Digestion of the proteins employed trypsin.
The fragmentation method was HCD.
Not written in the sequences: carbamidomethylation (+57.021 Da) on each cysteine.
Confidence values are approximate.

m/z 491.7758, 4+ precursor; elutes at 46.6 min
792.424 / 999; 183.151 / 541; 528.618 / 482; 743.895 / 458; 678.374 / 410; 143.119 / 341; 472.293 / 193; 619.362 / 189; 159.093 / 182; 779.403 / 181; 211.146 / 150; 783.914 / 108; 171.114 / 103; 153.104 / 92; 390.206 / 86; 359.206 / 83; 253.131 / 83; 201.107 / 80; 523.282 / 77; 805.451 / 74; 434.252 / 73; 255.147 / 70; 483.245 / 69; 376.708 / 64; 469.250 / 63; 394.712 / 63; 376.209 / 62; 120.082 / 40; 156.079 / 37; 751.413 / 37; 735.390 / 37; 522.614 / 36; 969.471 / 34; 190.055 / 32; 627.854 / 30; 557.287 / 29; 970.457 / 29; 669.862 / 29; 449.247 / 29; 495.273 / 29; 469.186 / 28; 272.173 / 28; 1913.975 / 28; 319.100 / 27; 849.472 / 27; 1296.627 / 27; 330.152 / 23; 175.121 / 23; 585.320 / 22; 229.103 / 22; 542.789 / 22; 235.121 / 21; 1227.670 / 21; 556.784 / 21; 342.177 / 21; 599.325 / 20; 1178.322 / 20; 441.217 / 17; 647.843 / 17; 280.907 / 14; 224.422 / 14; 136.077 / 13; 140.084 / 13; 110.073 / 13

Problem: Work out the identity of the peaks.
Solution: {"175.121": "y1", "272.173": "y2", "359.206": "y3", "472.293": "y4", "619.362": "y5", "805.451": "y6", "627.854": "y10 2+", "678.374": "y11 2+", "743.895": "y12 2+", "792.424": "y13 2+", "528.618": "y13 3+", "171.114": "b2", "449.247": "b12 3+", "255.147": "y2-NH3", "342.177": "y3-NH3", "394.712": "y6-NH3 2+", "669.862": "y11-NH3 2+", "735.390": "y12-NH3 2+", "783.914": "y13-NH3 2+", "153.104": "b2-H2O", "143.119": "a2", "183.151": "internal-PL-CO", "201.107": "internal-PM-CO", "211.146": "internal-PL", "229.103": "internal-PM", "330.152": "internal-PMT", "585.320": "internal-PMTVR", "110.073": "immonium H", "120.082": "immonium F", "159.093": "immonium W"}

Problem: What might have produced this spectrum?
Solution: AVPLPMTVRGHWFLSPR, almost certain, 99%

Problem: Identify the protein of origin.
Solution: Phytanoyl-CoA hydroxylase-interacting protein (PHYHIP, Q92561), residues 65 to 81 (other genes whose proteins hold it: 1).

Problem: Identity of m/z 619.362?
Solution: The peak at m/z 619.362 belongs to y5, i.e. the last 5 residues (FLSPR), charge 1+.